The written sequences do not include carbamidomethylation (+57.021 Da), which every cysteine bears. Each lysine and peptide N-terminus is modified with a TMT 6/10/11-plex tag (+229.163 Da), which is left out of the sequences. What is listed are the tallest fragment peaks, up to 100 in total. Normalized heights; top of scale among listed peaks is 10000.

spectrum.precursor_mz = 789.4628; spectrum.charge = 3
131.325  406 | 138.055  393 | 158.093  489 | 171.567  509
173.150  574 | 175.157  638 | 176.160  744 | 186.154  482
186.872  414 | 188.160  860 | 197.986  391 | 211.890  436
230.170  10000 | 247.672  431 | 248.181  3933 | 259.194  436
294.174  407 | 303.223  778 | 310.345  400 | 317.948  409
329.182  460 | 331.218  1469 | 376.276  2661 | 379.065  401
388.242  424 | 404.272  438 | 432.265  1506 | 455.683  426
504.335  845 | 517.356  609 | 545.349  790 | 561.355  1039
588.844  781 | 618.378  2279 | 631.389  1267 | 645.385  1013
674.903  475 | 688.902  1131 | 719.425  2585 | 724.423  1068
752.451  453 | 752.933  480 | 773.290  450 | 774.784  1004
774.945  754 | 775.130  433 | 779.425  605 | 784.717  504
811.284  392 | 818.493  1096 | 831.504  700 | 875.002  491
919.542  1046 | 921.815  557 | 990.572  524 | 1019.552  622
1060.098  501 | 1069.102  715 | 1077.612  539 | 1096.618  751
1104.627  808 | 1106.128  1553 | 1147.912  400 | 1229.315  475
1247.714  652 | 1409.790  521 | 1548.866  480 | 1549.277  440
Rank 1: TTICGKGLSATVTGGQK [high]
Monoisotopic mass: 2365.3608 Da | Matched intensity: 56% | Backbone bonds with an ion: 15 of 16 | Protein match: Myelin proteolipid protein (Plp1, P60202) | Taxon: Mus musculus | Observed mass: 2365.367 Da | Order not fixed by the main ion series: G5-K6
Annotation:
tag ion	230.170
a1	303.223
int GLSA	329.182
b1	331.218
y1	376.276
a2	404.272
b2	432.265
y2	504.335
a3	517.356
b3	545.349
y3	561.355
b7^2+	588.844
y4	618.378
b8^2+	645.385
b9^2+	688.902
y5	719.425
b10^2+	724.423
b11^2+	774.945
y6	818.493
y13^2+	831.504
b13^2+	875.002
y7	919.542
y8	990.572
y9	1077.612
y11	1247.714

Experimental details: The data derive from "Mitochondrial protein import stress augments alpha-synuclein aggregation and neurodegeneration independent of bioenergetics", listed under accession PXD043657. The biological source of the sample is Mus musculus. Sample conditions: material: spinal cord, Triton X-100 insoluble fraction; extract: 0.5% Triton X-100 insoluble fraction. For digestion, trypsin was used. The peptides were measured on Orbitrap Fusion Lumos.